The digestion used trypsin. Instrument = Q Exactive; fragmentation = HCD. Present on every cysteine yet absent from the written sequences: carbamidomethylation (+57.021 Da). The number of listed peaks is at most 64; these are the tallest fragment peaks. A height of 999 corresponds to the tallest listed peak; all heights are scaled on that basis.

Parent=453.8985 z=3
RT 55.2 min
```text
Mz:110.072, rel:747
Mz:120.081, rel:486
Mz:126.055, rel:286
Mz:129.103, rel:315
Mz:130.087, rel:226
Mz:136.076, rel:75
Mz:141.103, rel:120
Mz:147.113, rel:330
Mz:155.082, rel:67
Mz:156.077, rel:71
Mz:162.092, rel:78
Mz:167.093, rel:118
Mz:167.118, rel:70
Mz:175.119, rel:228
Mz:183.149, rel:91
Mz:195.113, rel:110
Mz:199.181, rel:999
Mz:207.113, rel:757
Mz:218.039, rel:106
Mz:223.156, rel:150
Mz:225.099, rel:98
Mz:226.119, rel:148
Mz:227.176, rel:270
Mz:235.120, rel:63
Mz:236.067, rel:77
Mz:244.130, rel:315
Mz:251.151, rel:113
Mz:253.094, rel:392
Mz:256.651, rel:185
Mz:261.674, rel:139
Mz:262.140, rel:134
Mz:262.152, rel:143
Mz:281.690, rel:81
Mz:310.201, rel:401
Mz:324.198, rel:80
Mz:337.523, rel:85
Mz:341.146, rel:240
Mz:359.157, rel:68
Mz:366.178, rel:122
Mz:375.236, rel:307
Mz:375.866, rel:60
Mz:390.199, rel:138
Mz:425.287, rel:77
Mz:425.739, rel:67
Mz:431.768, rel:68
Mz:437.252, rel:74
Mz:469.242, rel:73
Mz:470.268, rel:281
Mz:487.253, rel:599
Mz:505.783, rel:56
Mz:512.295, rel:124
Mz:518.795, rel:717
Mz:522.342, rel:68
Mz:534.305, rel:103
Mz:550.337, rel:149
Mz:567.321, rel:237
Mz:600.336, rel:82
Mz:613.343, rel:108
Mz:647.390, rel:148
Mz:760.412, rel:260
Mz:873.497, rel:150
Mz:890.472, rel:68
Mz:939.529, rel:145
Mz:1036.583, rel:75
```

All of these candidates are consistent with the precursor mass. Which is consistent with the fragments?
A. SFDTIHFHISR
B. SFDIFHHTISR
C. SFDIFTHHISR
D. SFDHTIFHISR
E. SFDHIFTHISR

E
Matched b and y ions stand at 6 for A, 5 for B, 6 for C, 8 for D and 10 for E.

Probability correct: 99%
Matched peaks:
207.113	a2
110.072	imm(H)
120.081	imm(F)
375.236	y3
760.412	y6
175.119	y1
256.651	y4^2
873.497	y7
262.152	y2
512.295	y4
366.178	internal DHI
613.343	y5
337.523	y8^3
437.252	y7^2
375.866	y9^3
505.783	y8^2